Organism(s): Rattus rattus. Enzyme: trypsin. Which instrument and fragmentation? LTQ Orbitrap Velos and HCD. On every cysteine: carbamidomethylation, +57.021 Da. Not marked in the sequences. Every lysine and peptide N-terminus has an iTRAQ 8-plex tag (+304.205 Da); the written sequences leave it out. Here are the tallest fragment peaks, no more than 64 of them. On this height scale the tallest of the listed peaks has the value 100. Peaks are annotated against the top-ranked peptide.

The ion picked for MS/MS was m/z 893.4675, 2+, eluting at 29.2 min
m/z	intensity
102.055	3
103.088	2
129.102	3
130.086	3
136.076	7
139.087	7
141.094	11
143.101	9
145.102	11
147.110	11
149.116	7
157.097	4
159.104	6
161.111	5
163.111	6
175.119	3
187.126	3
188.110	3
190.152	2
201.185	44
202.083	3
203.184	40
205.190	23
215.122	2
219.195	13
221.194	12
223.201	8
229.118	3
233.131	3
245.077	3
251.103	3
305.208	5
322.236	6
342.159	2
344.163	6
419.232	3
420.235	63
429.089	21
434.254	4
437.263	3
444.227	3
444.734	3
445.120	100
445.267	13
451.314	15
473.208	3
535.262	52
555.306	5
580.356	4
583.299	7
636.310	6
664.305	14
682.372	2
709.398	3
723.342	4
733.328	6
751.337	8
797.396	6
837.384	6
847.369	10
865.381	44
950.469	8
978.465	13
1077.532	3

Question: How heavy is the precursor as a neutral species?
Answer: Using (m/z − 1.00728) × 2, the mass is 1784.920 Da.

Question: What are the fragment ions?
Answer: {"y1 +K": 451.314, "y2 +E": 580.356, "y3 +E": 709.398, "b1 +D": 420.235, "b2 +D": 535.262, "b3 +E": 664.305, "b4 +S": 751.337, "b5 +N": 865.381, "b6 +L": 978.465, "b7 +V": 1077.532, "b4-H2O": 733.328, "b5-H2O": 847.369, "a3": 636.310, "a4": 723.342, "a5": 837.384, "a6": 950.469, "immonium E": 102.055, "whole tag": 305.208}

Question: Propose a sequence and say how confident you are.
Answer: DDESNLVEEK (99%)

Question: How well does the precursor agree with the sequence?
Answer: The error is -2.7 ppm, given a calculated m/z of 893.4699.

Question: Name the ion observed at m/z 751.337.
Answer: The signal at m/z 751.337 is annotated b4: the first 4 residues (DDES), charge 1+.

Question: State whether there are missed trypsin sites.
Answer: The peptide contains none.